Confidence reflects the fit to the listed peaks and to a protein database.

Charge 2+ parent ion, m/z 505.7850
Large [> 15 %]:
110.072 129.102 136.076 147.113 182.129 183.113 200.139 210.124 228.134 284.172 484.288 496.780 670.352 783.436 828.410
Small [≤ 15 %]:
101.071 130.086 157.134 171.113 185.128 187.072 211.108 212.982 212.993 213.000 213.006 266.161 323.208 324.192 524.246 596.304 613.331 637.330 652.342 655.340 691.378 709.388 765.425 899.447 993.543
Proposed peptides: {"QVLGESLHK": "99%"}
Chemical formula: C44H75N13O14
Mass error: -0.2 ppm
Matched intensity: 72%
Bonds covered: 6 of 8
Source protein: Protein TSS isoform X1 (LOC107776855, A0A1S3YJJ8)
Cleavage: one end was not made by the enzyme
Fragment annotation: 147.113 [y1], 284.172 [y2], 484.288 [y4], 613.331 [y5], 670.352 [y6], 783.436 [y7], 228.134 [b2], 129.102 [y1-H2O], 130.086 [y1-NH3], 266.161 [y2-H2O], 652.342 [y6-H2O], 765.425 [y7-H2O], 210.124 [b2-H2O], 211.108 [b2-NH3], 323.208 [b3-H2O], 324.192 [b3-NH3], 596.304 [b6-H2O], 709.388 [b7-H2O], 101.071 [a1], 200.139 [a2], 496.780 [precursor-H2O++], 171.113 [internal LG], 187.072 [internal GE], 110.072 [H immonium]

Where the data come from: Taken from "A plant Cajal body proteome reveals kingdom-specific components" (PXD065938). Derived from Nicotiana benthamiana. Sample details: material: leaf; extract: streptavidin-enriched biotinylated proteins; treatment: biotin labelling; method: Q Exactive HF, top7; pooled peak list. Enzymatic digestion was performed using trypsin. The peak lists were processed by MaxQuant, which moves fragments of known charge to their 1+ m/z.